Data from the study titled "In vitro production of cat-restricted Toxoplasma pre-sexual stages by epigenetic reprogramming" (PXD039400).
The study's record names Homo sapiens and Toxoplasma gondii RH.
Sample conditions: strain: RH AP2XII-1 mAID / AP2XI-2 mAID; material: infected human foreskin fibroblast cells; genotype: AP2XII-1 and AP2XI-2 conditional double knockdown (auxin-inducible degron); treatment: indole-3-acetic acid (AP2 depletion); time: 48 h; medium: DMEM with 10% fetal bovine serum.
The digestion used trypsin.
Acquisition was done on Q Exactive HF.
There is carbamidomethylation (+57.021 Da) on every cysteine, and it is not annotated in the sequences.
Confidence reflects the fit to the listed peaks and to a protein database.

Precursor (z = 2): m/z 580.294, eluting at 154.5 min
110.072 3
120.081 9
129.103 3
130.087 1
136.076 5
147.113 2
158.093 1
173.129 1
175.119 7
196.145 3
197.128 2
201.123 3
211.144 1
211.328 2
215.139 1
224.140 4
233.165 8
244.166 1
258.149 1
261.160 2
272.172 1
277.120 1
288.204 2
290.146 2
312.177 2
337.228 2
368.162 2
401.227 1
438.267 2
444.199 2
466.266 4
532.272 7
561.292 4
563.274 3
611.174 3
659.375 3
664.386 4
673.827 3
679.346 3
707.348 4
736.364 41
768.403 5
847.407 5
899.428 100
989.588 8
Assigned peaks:
- y(1) +R, 175.119
- y(2) +D, 290.146
- y(4) +IE, 532.272
- y(5) +F, 679.346
- y(6) +G, 736.364
- y(7) +Y, 899.428
- b(2) +FL, 261.160
- y(1)-NH3, 158.093
- a(2), 233.165
- internal YGF, 368.162
- immonium F, 120.081
- immonium Y, 136.076
Potential peptides:
1) FLYGFIEDR | near certain
Modifications: none; Chemical formula: C56H78N12O15; Theoretical neutral mass: 1158.5710 Da; Intensity explained: 68%; Bond coverage: 6 of 8; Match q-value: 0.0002